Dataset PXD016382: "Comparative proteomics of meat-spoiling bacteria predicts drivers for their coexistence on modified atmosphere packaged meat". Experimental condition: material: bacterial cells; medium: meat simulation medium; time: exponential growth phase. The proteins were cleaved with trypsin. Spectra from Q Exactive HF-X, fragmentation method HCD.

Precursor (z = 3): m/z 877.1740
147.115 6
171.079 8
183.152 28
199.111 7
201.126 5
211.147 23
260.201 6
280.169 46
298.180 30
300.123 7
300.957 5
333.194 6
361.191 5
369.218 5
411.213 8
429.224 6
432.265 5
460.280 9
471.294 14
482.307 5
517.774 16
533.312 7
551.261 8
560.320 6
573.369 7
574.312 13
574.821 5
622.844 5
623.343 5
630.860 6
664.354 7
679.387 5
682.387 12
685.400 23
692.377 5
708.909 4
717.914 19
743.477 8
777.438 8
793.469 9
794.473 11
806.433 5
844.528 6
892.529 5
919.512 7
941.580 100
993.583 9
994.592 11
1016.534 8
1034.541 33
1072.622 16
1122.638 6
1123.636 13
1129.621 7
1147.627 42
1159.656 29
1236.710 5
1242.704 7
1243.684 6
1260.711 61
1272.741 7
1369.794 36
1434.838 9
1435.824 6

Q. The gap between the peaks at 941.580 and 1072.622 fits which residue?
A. Delta = 131.042; match: methionine (M) (residue mass 131.040).

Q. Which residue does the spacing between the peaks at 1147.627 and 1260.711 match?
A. The observed gap, 113.084, agrees with the residue mass of leucine or isoleucine (L/I), 113.084.

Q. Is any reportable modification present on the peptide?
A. The answer is no.

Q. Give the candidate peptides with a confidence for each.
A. EQLIAHNIDILPLSMPTGIIAEIK (0.99)

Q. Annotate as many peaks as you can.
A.
* 147.115 = y1
* 260.201 = y2
* 460.280 = y4
* 573.369 = y5
* 743.477 = y7
* 844.528 = y8
* 941.580 = y9
* 471.294 = y9 2+
* 1072.622 = y10
* 1159.656 = y11
* 1272.741 = y12
* 1369.794 = y13
* 685.400 = y13 2+
* 692.377 = b6
* 806.433 = b7
* 919.512 = b8
* 1034.541 = b9
* 517.774 = b9 2+
* 1147.627 = b10
* 574.312 = b10 2+
* 1260.711 = b11
* 630.860 = b11 2+
* 679.387 = b12 2+
* 1016.534 = b9-H2O
* 1129.621 = b10-H2O
* 1242.704 = b11-H2O
* 1243.684 = b11-NH3
* 183.152 = int LP-CO
* 199.111 = int PT
* 201.126 = int LS
* 211.147 = int LP
* 280.169 = int PLS-H2O
* 298.180 = int PLS
* 369.218 = int PTGI
* 429.224 = int PLSM
* 482.307 = int PTGII

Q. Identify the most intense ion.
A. The peak at m/z 941.580 is assigned to y9, which represents the last 9 residues (PTGIIAEIK), charge 1+.

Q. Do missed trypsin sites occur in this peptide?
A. No missed cleavages.